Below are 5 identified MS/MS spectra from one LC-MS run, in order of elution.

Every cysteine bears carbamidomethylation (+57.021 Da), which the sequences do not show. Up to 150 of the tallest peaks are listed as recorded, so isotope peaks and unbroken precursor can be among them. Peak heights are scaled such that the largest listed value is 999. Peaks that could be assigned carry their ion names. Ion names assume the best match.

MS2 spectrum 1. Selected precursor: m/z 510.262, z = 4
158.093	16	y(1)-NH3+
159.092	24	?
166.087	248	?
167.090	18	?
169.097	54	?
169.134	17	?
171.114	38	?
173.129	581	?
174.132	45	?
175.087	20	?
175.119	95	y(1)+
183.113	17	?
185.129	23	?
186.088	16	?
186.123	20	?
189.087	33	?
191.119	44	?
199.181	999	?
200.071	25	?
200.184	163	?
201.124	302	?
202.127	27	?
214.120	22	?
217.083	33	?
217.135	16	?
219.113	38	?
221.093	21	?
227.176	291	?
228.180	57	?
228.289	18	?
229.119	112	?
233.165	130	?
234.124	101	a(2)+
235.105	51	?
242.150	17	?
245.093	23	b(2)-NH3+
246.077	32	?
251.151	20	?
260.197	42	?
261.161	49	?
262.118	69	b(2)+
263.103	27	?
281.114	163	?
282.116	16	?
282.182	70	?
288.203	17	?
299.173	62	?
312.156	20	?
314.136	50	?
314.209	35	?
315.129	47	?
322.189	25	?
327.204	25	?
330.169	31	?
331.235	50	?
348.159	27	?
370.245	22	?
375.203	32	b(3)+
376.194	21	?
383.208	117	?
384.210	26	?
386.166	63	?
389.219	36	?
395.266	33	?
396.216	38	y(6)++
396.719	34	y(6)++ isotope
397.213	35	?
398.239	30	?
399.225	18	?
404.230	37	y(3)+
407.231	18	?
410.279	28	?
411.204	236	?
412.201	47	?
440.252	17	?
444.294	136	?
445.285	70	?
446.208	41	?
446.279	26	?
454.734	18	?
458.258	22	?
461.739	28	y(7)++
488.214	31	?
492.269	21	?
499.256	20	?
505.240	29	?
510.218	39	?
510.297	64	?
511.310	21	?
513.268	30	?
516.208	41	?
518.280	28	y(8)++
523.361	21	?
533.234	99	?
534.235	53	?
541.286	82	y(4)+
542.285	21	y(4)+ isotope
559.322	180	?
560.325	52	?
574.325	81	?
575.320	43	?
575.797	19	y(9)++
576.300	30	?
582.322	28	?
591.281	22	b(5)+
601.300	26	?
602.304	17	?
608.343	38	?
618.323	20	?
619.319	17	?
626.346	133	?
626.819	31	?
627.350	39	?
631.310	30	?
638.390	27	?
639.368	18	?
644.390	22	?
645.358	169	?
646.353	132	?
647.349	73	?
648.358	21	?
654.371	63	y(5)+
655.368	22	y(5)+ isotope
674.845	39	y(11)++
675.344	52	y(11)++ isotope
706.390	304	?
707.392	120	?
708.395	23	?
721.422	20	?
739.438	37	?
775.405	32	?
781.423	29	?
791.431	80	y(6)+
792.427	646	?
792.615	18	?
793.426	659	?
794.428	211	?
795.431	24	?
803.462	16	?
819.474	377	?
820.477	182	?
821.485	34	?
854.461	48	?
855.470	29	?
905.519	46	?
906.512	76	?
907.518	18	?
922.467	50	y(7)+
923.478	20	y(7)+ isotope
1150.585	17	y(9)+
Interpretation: NFLDTVPTDIMHLHTQR (90%)
Theoretical neutral mass: 2037.0102 Da | Intensity explained: 9%
Likely co-fragmented peptide: LIFAENAIK, charge 2, m/z 509.80; its peaks: 227.176 -> b(2)+, 260.197 -> y(2)+, 331.235 -> y(3)+, 445.285 -> b(4)+, 574.325 -> b(5)+, 645.358 -> y(6)+, 792.427 -> y(7)+

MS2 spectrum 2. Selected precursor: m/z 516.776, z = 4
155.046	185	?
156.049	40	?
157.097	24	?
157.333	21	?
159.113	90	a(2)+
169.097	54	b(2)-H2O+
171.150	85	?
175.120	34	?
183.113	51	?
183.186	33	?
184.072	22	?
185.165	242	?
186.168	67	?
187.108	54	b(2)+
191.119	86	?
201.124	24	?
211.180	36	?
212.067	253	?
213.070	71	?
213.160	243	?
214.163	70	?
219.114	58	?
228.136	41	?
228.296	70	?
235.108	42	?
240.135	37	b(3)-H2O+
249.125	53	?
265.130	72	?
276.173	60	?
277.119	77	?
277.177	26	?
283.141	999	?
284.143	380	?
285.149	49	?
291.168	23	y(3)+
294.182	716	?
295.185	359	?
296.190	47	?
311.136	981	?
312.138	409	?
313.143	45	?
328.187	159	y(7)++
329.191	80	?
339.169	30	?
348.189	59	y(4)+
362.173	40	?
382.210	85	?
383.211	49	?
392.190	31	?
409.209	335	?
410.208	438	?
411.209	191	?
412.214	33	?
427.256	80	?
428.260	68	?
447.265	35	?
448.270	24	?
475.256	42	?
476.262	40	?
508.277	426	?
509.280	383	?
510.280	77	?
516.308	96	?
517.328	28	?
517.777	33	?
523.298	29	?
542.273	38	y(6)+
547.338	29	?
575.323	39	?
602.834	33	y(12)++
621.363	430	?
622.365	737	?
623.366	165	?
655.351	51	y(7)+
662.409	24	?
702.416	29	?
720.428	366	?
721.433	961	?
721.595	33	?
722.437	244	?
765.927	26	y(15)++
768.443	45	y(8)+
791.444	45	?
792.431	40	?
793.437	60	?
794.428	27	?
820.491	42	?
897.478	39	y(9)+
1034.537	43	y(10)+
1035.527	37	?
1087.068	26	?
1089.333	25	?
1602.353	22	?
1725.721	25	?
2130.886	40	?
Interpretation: VSAFEVQVGLHELLGHGSGK (90%)
Theoretical neutral mass: 2063.0800 Da | Intensity explained: 6% | Species: Bombyx mori

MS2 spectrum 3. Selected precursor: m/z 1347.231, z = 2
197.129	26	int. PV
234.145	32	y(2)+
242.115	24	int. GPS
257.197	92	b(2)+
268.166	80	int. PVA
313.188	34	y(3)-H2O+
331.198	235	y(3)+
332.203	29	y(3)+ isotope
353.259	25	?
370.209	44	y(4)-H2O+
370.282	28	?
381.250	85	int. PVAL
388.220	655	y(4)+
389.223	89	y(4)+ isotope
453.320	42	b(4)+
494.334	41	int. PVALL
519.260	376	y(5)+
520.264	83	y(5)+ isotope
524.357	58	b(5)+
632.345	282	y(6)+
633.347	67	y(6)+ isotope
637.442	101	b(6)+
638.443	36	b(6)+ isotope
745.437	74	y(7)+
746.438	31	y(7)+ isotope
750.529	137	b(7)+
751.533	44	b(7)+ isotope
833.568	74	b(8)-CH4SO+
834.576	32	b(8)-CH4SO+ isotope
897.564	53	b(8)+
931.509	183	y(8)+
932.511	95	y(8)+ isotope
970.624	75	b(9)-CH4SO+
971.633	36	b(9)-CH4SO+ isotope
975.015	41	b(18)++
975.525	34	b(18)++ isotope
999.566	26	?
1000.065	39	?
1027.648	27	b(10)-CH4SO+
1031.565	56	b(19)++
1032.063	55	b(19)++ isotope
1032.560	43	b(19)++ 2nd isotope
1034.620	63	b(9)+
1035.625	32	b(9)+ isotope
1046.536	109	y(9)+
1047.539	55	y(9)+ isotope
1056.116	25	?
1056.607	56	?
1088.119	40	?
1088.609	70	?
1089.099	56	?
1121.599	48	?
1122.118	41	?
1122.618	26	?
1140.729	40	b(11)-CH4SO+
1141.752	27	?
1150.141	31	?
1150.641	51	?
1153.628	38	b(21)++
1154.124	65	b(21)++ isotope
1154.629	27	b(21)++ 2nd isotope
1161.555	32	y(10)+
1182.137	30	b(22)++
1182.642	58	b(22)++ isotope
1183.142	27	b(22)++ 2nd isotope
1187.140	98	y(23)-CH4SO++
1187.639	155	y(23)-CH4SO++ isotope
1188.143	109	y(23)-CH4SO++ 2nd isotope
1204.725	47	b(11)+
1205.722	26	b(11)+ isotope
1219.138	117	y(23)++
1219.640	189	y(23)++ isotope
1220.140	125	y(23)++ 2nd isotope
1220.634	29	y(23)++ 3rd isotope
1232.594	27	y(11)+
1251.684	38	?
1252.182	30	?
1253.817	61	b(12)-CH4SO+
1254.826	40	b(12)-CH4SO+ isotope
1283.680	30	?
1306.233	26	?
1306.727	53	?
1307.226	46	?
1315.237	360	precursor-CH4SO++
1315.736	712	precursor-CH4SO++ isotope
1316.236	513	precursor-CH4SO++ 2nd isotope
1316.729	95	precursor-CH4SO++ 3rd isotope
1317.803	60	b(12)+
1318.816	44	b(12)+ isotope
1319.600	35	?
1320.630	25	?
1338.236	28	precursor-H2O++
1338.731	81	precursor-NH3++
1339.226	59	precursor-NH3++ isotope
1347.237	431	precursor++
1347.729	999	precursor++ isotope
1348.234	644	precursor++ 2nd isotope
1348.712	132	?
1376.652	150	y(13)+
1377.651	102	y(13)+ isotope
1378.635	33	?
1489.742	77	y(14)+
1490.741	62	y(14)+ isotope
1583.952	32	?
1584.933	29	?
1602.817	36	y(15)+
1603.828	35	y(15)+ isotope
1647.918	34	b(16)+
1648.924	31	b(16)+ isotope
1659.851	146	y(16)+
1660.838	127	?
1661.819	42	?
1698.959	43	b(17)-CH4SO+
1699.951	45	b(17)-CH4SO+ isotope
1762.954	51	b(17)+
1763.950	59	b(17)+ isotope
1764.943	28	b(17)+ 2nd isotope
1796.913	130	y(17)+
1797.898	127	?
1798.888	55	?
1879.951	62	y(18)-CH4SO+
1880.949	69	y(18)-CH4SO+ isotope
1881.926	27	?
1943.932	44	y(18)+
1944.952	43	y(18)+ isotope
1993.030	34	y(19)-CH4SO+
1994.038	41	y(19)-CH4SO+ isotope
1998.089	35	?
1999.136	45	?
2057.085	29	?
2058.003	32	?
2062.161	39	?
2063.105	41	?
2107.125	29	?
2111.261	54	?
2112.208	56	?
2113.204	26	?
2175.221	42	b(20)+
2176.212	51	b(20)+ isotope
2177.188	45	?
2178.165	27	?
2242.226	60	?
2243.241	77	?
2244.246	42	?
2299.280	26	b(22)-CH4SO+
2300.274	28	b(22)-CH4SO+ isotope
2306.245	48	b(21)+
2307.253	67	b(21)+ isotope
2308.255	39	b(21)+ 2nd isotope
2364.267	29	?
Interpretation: KKPVALLM(ox)HGLLGSADDWLLMGPSK (99%)
Theoretical neutral mass: 2692.4445 Da | Intensity explained: 84% | Species: Bombyx mori

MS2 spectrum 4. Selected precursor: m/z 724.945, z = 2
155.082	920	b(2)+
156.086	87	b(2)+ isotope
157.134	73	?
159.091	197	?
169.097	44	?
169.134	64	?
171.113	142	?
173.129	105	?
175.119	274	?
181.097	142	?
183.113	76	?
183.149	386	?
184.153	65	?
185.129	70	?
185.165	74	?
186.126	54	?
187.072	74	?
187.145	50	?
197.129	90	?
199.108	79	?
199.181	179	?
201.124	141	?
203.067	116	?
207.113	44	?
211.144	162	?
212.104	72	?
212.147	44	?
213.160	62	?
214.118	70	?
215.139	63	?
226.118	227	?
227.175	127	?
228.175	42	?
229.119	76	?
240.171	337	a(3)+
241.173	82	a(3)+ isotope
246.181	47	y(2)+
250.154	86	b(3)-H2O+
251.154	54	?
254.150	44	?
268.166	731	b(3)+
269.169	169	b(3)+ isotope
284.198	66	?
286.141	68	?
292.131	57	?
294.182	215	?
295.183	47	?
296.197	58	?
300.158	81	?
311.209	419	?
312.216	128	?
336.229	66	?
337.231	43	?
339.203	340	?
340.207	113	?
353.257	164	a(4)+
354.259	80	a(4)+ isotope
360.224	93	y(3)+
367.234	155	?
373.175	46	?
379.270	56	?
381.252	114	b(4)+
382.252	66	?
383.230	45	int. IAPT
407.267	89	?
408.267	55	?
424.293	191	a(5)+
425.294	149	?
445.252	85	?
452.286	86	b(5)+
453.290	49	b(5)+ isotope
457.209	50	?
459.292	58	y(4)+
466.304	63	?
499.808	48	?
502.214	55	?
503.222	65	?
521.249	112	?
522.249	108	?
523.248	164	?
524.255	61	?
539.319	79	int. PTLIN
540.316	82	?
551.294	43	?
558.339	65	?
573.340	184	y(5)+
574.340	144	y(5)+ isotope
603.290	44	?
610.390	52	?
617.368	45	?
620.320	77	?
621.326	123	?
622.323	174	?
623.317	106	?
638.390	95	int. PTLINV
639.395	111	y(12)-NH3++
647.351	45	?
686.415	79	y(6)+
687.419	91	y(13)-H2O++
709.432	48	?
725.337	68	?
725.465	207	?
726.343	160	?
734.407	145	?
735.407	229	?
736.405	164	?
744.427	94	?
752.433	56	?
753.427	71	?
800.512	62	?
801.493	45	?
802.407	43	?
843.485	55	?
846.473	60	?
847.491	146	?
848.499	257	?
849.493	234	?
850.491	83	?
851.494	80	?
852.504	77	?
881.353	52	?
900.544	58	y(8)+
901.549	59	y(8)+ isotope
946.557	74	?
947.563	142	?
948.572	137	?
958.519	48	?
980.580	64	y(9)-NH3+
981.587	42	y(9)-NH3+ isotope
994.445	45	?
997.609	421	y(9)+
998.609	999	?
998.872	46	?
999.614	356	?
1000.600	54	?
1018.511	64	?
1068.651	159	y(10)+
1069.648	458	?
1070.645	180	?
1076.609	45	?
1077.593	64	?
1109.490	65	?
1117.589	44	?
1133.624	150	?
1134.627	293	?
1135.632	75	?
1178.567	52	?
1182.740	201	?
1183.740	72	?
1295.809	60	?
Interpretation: GPIIAPTLINVNVK (99%)
Theoretical neutral mass: 1447.8762 Da | Intensity explained: 26% | Species: Bombyx mori
Likely co-fragmented peptide: SDIGEVLLVGGMTR, charge 2, m/z 723.88; its peaks: 175.119 -> y(1)+, 203.067 -> b(2)+, 373.175 -> b(4)+, 502.214 -> b(5)+, 521.249 -> y(5)+, 620.320 -> y(6)+

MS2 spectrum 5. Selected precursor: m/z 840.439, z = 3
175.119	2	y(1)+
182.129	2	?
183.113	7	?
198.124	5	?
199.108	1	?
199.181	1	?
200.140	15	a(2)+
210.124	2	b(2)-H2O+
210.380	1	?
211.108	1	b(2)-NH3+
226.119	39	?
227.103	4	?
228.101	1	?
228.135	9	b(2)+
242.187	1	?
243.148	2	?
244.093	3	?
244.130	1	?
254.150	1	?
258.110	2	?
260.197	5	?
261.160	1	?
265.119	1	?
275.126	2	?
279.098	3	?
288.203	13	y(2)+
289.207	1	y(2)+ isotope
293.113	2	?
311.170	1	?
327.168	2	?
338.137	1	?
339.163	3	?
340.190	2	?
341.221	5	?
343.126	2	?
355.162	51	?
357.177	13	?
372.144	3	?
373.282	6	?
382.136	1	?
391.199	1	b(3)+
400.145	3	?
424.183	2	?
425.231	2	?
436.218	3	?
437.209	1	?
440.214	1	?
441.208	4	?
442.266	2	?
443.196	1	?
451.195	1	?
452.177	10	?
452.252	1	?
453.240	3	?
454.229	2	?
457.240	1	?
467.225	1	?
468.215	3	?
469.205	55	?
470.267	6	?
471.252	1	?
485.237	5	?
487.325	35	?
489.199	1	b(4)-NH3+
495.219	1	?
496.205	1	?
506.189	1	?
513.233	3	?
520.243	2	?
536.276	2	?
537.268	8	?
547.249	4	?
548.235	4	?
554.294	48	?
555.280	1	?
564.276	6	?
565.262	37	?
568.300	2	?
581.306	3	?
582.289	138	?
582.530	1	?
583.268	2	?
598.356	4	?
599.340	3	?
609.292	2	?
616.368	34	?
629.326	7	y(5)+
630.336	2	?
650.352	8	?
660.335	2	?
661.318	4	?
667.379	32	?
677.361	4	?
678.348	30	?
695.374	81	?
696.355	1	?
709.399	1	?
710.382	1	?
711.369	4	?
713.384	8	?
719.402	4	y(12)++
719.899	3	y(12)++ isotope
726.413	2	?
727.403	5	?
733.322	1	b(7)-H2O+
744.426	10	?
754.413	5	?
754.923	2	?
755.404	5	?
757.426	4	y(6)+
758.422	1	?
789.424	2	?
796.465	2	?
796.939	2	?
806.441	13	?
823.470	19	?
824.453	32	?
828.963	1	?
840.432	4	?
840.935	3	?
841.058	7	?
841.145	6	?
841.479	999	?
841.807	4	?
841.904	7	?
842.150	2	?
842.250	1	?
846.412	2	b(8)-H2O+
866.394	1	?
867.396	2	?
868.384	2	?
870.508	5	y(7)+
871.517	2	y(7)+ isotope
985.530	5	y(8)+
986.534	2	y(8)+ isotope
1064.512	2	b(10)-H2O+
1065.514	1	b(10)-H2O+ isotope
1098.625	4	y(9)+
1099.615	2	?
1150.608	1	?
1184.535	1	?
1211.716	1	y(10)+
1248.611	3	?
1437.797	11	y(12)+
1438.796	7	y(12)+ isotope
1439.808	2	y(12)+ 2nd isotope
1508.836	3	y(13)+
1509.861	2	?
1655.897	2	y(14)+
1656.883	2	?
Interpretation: QVYDSGTIFAPEILDIKPEDLR (90%)
Theoretical neutral mass: 2518.2955 Da | Intensity explained: 5%

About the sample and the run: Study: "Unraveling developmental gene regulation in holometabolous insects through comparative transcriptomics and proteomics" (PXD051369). Taxon: Bombyx mori. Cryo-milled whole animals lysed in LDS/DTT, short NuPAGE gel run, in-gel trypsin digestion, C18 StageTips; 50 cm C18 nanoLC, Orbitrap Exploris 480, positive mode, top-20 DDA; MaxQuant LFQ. Recorded for this sample: material: whole animal; time: egg, freshly laid (white); stage: egg. Digest: trypsin. The instrument in this experiment was Orbitrap Exploris 480; ions were fragmented by HCD.